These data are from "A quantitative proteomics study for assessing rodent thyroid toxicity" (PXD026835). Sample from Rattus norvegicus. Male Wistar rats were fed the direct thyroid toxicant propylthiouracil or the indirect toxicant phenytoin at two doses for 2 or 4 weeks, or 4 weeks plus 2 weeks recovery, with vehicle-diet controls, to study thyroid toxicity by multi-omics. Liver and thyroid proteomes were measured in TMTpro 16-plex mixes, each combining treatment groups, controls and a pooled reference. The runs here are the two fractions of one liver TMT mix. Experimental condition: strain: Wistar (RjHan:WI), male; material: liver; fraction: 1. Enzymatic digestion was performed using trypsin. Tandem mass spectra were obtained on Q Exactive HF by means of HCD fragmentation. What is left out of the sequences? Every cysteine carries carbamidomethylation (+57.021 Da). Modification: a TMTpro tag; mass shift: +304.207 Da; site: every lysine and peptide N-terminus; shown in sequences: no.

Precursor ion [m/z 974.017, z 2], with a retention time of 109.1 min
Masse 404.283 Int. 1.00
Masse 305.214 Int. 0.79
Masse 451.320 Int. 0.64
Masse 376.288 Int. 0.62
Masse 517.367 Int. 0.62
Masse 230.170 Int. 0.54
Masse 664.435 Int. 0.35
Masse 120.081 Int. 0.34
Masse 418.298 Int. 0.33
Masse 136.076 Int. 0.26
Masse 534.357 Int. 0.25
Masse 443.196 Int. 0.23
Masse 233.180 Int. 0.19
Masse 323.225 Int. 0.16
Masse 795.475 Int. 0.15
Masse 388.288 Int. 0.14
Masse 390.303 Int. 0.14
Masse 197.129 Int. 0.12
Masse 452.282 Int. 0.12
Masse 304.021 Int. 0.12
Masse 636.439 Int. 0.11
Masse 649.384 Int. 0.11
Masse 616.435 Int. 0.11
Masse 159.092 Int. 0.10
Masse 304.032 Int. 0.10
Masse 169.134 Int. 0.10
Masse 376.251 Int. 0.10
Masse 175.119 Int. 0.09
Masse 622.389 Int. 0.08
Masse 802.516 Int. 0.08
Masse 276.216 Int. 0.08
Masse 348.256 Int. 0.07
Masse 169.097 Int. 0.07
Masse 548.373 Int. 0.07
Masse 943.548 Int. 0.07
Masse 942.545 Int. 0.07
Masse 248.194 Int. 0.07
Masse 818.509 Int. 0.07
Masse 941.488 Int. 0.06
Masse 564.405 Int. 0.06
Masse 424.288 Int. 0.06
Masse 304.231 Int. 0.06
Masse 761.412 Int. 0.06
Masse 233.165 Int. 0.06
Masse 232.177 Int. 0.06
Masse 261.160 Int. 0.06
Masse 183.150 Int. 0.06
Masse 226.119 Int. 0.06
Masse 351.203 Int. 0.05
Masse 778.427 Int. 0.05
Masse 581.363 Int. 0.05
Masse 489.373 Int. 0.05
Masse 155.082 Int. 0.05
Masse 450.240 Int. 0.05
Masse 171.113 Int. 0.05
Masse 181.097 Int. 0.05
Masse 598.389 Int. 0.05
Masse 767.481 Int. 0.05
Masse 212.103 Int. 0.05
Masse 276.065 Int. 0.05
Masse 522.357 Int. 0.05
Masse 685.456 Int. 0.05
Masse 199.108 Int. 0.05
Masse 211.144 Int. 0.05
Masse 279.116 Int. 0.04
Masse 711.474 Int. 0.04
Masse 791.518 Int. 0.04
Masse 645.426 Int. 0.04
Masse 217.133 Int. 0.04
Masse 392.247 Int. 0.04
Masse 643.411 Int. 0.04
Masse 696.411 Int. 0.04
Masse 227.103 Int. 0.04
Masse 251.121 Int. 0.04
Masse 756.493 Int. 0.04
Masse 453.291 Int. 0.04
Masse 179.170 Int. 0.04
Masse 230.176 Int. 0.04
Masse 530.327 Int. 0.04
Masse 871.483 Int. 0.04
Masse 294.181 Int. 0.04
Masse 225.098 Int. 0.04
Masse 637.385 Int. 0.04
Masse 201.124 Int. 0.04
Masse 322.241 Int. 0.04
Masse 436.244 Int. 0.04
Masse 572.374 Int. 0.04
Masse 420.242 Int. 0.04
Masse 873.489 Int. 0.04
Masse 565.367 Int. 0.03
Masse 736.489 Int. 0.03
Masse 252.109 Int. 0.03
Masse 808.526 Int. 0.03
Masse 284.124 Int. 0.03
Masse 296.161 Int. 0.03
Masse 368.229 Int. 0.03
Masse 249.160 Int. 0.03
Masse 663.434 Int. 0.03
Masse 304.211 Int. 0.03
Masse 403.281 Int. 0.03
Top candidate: VLFMFYEDM[+15.9949]K
Estimated confidence: 95%
Calculated monoisotopic mass: 1946.0179 Da
Intensity explained: 49%
Bond coverage: 6 of 9
Precursor neutral mass: 1946.019 Da
Residues whose order the peaks leave open: Y6-M9
Identified fragments:
451.320 y1
404.283 b1
517.367 b2
664.435 b3
795.475 b4
942.545 b5
534.357 y2-CH4SO
649.384 y3-CH4SO
778.427 y4-CH4SO
941.488 y5-CH4SO
376.288 a1
489.373 a2
636.439 a3
767.481 a4
120.081 immonium F
136.076 immonium Y
305.214 cleaved tag
943.548 b5 M+1